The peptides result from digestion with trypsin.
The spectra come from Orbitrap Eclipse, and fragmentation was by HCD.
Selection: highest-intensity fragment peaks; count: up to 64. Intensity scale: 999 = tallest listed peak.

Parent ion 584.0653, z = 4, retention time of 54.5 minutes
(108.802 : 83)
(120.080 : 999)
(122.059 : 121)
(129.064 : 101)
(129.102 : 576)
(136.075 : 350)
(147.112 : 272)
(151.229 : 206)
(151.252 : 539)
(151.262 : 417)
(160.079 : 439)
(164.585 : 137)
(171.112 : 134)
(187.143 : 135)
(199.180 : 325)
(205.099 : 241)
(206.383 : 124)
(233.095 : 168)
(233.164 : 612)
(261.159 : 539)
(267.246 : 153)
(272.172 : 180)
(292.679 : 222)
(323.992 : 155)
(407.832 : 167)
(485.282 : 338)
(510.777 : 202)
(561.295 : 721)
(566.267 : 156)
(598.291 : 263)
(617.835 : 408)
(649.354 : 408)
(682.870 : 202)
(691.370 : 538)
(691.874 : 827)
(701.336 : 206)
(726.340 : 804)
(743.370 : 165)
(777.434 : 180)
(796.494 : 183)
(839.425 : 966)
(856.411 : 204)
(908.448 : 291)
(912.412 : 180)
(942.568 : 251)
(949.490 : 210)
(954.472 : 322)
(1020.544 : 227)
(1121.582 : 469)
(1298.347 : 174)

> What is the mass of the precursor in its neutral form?
Applying (m/z − 1.00728) × 4 yields 2332.232 Da.

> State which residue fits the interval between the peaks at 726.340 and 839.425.
A gap of 113.085 fits leucine or isoleucine (L/I), residue mass 113.084.

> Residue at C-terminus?
K (lysine).

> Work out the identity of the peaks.
m/z 120.080: imm. F
m/z 129.064: internal-AG
m/z 129.102: y1-H2O+
m/z 136.075: imm. Y
m/z 147.112: y1+
m/z 233.164: internal-IF-CO
m/z 261.159: internal-IF
m/z 561.295: y10++
m/z 617.835: y11++
m/z 649.354: y5+
m/z 691.370: y12++
m/z 691.874: y12++ 13C
m/z 726.340: b7+
m/z 839.425: b8+
m/z 949.490: y8+
m/z 1020.544: y9+
m/z 1121.582: y10+

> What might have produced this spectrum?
{"KPAEDGQLIFLTAGDKPLYEK": 0.99}

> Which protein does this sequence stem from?
Glyoxylate/succinic semialdehyde reductase 2, chloroplastic (GLYR2, F4I907), residues 191 to 211 (other genes whose proteins hold it: 2).

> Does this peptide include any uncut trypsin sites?
Missed cleavages: none.

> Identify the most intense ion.
m/z 120.080: imm. F, the immonium ion of phenylalanine.